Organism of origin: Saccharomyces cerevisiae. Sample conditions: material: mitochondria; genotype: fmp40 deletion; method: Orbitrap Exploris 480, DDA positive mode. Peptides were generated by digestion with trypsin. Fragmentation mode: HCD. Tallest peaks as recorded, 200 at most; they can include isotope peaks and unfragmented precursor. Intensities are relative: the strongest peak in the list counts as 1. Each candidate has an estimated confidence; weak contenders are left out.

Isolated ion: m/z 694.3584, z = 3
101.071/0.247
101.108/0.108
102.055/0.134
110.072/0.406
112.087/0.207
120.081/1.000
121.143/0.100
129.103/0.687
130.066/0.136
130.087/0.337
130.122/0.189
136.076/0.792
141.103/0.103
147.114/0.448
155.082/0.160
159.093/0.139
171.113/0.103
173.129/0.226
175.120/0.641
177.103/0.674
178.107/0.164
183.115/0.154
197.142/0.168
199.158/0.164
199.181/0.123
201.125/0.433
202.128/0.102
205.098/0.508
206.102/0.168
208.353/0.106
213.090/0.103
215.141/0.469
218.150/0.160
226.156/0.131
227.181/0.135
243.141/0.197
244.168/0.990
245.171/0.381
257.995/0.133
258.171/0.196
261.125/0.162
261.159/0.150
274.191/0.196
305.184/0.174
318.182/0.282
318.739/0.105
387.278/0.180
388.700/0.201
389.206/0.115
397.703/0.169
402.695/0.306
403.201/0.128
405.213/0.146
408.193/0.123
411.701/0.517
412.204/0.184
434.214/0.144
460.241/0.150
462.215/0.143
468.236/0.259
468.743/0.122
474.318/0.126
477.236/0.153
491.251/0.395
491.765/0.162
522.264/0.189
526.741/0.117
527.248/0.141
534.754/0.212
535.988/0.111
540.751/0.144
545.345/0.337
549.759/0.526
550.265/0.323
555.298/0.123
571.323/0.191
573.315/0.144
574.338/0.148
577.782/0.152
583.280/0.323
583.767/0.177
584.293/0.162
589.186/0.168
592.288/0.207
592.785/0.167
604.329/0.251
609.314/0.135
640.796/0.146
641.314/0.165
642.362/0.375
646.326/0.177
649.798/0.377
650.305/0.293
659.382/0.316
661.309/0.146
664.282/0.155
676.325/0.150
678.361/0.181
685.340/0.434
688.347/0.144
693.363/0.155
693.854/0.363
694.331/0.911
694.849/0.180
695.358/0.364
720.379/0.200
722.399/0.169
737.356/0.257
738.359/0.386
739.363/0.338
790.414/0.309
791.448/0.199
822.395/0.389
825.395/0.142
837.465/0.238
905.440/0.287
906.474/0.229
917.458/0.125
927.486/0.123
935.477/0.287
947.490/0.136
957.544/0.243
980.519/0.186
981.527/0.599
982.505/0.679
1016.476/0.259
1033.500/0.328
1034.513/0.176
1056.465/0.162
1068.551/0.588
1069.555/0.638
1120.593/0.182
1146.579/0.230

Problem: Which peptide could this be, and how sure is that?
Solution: ELFHSAHLIQDWLGESAK (confidence 99%)

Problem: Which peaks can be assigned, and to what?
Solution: y1 (147.114), y2 (218.150), y3 (305.184), y5 (491.251), y6 (604.329), y7 (790.414), y8 (905.440), y9 (1033.500), y10 (1146.579), b6 (685.340), b7 (822.395), b7^2 (411.701), b8 (935.477), b8^2 (468.236), b11^2 (646.326), y1-H2O (129.103), y1-NH3 (130.087), y2-NH3 (201.125), y9-NH3 (1016.476), b7-H2O^2 (402.695), b8-H2O (917.458), a1 (102.055), a2 (215.141), precursor-H2O^3 (688.347), imm. Q (101.071), imm. K (101.108), imm. H (110.072), imm. F (120.081), imm. W (159.093), y2-NH3 iso1 (202.128), b7-H2O^2 iso1 (403.201), b7^2 iso1 (412.204)

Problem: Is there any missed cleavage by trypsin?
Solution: No missed sites.

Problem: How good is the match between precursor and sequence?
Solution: m/z calculated: 694.3532. Resulting error: +7.5 ppm.

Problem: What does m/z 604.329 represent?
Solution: The ion y6 gives the peak at m/z 604.329; it corresponds to the last 6 residues (LGESAK), charge 1+.

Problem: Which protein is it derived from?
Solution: DNA-directed RNA polymerase, mitochondrial (RPO41, P13433), residues 1064 to 1081.